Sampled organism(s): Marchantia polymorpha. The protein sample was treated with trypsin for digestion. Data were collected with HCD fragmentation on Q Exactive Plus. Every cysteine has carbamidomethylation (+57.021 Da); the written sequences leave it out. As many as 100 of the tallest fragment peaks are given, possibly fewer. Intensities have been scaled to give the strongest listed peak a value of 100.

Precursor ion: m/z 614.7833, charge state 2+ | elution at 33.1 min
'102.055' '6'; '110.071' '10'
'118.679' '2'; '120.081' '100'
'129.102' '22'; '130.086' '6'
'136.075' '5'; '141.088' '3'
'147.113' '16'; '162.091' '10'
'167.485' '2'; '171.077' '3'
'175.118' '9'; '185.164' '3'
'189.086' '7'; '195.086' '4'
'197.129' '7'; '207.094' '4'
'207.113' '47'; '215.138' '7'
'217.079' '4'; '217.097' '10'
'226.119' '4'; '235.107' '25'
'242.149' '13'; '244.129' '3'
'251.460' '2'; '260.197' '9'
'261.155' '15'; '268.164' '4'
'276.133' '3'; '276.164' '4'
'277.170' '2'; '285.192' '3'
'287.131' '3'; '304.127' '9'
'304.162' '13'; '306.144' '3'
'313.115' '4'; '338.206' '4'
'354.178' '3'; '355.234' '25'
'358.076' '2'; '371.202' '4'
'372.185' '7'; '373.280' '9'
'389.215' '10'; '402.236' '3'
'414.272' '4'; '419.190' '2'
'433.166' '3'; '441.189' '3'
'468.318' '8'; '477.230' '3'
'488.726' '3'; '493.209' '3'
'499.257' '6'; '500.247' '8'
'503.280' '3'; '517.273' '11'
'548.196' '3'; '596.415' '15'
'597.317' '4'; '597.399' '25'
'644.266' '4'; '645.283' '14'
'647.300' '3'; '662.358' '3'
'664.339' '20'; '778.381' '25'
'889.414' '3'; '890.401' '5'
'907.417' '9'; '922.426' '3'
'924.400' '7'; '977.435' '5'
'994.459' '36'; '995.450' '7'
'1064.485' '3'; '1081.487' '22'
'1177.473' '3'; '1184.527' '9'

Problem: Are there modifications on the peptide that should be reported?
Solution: No modifications to list.

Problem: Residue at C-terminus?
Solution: Lysine, written K.

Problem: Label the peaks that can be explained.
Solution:
y1 +K 147.113
y2 +N 261.155
y3 +Q 389.215
y4 +Q 517.273
y5 +F 664.339
y6 +N 778.381
y7 +E 907.417
y8 +S 994.459
y9 +S 1081.487
b2 +FS 235.107
y1-H2O 129.102
y1-NH3 130.086
y2-NH3 244.129
y3-H2O 371.202
y3-NH3 372.185
y4-NH3 500.247
y7-H2O 889.414
y7-NH3 890.401
y8-NH3 977.435
y8-H2O++ 488.726
b2-H2O 217.097
b3-H2O 304.127
b4-H2O 433.166
b5-NH3 548.196
a2 207.113
int. SE-CO 189.086
int. SE 217.079
int. FQ 276.133
immonium E 102.055
immonium F 120.081

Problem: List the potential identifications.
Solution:
  FSSENFQQNK (99%)

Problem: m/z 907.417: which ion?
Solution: m/z 907.417 is y7: the last 7 residues (ENFQQNK), charge 1+.

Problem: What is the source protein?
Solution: NADP-dependent oxidoreductase domain-containing protein (AXG93_2891s1570, A0A176WPC2), residues 231 to 240.